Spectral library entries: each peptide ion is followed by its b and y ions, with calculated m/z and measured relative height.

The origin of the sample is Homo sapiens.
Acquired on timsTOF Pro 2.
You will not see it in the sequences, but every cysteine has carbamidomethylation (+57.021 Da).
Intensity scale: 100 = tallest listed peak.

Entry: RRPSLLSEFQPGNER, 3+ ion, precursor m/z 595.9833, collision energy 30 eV
470.272	84	b8²⁺
475.226	66	y4
543.806	100	b9²⁺
572.279	79	y5
607.836	75	b10²⁺
684.873	62	b12²⁺
700.337	36	y6
723.462	84	b6
737.370	53	y13²⁺
810.494	50	b7
815.421	41	y14²⁺
847.406	21	y7
976.448	29	y8

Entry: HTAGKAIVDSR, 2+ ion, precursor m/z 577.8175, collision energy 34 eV
239.114	57	b2
495.267	100	b5
566.305	78	b6
679.389	49	b7
893.484	52	b9
916.521	69	y9
980.516	35	b10
1017.569	41	y10

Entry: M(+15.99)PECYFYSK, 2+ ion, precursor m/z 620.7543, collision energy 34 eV
234.145	47	y2
245.095	66	b2
374.138	51	b3
397.208	60	y3
534.169	39	b4
544.277	100	y4
707.340	45	y5
844.300	44	b6
867.371	43	y6
996.413	18	y7
1007.364	25	b7
1093.466	35	y8

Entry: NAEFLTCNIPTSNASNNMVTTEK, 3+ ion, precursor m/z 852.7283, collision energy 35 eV
377.203	61	y3
478.251	64	y4
575.282	100	b5
747.349	96	y14²⁺
836.361	46	b7
936.445	73	y8
950.404	56	b8
1063.488	12	b9
1094.515	88	y10
1208.558	34	y11

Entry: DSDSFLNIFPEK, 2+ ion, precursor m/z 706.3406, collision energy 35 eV
318.093	53	b3
373.208	63	y3
405.125	100	b4
520.277	83	y4
665.278	82	b6
747.404	36	y6
779.321	48	b7
860.488	58	y7
892.405	22	b8
1039.473	36	b9
1094.588	25	y9

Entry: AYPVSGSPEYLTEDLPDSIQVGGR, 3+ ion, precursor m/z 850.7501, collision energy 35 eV
235.108	38	b2
289.162	8	y3
332.160	23	b3
388.230	30	y4
464.746	100	y9²⁺
516.289	29	y5
518.261	16	b5
521.288	30	y10²⁺
575.282	11	b6
629.373	16	y6
662.314	30	b7
693.847	46	y13²⁺
716.405	22	y7
759.367	32	b8
831.432	24	y8
831.920	25	y15²⁺
888.410	15	b9
928.485	39	y9
944.968	31	y17²⁺
1016.995	23	y19²⁺
1051.473	19	b10
1060.511	28	y20²⁺
1110.045	38	y21²⁺
1156.596	12	y11
1164.557	14	b11
1265.605	17	b12
1285.638	13	y12
1622.758	6	b15

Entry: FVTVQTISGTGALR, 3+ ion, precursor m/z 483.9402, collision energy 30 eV
247.144	51	b2
331.185	40	y7²⁺
348.192	28	b3
416.262	69	y4
447.260	31	b4
517.309	26	y5
574.331	29	y6
575.319	49	b5
661.363	100	y7
676.366	55	b6
774.447	28	y8
875.495	33	y9
876.483	24	b8

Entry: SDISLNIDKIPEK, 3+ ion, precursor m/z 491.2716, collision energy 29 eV
373.208	51	y3
403.182	67	b4
478.774	100	y8²⁺
486.292	50	y4
578.832	70	y10²⁺
614.387	49	y5
635.374	68	y11²⁺
729.414	86	y6
956.541	38	y8
1156.657	48	y10